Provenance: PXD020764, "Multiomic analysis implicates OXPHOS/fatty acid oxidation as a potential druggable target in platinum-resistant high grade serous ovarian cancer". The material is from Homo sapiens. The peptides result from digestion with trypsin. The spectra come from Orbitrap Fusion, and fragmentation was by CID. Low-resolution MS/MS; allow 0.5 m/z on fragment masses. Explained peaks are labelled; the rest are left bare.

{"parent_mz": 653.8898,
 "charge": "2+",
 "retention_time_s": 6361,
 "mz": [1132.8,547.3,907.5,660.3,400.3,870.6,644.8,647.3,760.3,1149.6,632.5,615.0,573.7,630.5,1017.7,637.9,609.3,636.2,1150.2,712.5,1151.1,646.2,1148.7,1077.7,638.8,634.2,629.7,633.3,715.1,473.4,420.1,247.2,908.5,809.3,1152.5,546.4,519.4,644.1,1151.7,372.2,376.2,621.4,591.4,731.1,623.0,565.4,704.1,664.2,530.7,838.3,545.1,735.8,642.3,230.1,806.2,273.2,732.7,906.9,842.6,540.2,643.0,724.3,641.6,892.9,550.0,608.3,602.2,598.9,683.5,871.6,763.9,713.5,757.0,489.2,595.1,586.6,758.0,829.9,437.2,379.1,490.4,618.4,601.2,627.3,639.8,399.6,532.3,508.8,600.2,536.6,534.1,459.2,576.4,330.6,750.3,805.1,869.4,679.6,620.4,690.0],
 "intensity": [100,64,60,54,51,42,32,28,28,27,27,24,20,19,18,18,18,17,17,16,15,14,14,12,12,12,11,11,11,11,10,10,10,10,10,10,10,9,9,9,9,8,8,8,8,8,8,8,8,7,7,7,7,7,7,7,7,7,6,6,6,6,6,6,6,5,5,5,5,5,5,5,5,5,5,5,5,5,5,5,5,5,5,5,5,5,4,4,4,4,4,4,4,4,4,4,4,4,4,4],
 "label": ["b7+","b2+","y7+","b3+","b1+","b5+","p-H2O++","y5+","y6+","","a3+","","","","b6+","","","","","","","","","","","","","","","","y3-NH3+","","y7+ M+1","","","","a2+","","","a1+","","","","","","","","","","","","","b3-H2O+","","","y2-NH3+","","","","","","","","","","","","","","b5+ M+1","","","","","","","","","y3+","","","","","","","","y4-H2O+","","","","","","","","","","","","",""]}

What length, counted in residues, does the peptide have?
A total of 8 residues.

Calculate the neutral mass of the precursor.
In daltons, 1305.765, from (m/z − 1.00728) × 2.

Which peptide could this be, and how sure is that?
[+229.1629]-K[+42.0106]FLPLFDR
Estimated confidence: firm

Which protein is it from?
10 kDa heat shock protein, mitochondrial (HSPE1, P61604), residues 8 to 15.

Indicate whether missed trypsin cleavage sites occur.
Zero.